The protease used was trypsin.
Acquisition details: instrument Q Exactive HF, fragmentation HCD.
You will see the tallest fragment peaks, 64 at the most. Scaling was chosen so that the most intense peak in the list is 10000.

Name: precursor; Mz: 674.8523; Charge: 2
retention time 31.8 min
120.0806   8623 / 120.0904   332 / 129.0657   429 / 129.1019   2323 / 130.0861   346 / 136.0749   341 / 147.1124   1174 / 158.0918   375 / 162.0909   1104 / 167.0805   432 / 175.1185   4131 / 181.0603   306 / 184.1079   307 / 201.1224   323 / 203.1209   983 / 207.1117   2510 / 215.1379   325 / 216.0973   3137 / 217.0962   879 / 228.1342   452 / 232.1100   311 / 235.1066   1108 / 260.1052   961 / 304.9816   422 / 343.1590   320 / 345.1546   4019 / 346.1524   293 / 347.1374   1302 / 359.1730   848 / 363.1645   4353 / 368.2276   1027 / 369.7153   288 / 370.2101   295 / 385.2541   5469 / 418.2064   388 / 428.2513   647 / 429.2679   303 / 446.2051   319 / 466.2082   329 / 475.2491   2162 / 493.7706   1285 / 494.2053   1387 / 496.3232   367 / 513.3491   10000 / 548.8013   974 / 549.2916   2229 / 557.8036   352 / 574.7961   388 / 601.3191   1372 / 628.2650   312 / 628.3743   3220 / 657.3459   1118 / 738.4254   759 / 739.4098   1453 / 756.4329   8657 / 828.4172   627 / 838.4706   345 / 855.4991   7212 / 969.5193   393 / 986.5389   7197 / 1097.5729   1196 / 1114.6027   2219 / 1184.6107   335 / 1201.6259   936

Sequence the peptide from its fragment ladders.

The neutral mass is 1347.690 Da for the 2+ precursor at m/z 674.8523.

y ions, from the C-terminus, starting at water plus a proton (19.018):
y1 175.1185: +156.1007 = R
y3 385.2541: +210.1356 = a gap that fits L/I + P (order open)
y4 513.3491: +128.0950 = K
y5 628.3743: +115.0252 = D
y6 756.4329: +128.0586 = Q
y7 855.4991: +99.0662 = V
y8 986.5389: +131.0398 = M
y9 1114.6027: +128.0638 = Q
y10 1201.6259: +87.0232 = S
Going from the last y ion to the whole peptide (MH+): 147.07 = F

b series (read from the N-terminus; start 1.007, a proton):
b2 235.1066: +234.0993 = a gap that fits A + Y, or F + S, or H + P (order open)
b3 363.1645: +128.0579 = Q
b4 494.2053: +131.0408 = M

What the steps support is FSQMVQDK<210.1356>R; they leave the rest open.

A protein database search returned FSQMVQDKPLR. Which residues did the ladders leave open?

210.1356: PL, 210.137 by calculation
The peptide's calculated mass is 1347.697 Da.

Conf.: high
What each peak is:
imm F	120.0806
y1-NH3+	158.0918
y1+	175.1185
a2+	207.1117
SQ internal	216.0973
b2-H2O+	217.0962
VQ internal	228.1342
QM-CO internal	232.1100
b2+	235.1066
QM internal	260.1052
VQD internal	343.1590
b3-H2O+	345.1546
SQM internal	347.1374
QMV internal	359.1730
b3+	363.1645
y3-NH3+	368.2276
y6-H2O++	369.7153
y6-NH3++	370.2101
y3+	385.2541
y7++	428.2513
SQMV internal	446.2051
a4+	466.2082
y8++	493.7706
b4+	494.2053
y4-NH3+	496.3232
y4+	513.3491
y9-H2O++	548.8013
y9-NH3++	549.2916
y9++	557.8036
y10++	601.3191
y5+	628.3743
y6-H2O+	738.4254
y6-NH3+	739.4098
y6+	756.4329
y7-NH3+	838.4706
y7+	855.4991
y8-NH3+	969.5193
y8+	986.5389
y9-NH3+	1097.5729
y9+	1114.6027
y10-NH3+	1184.6107
y10+	1201.6259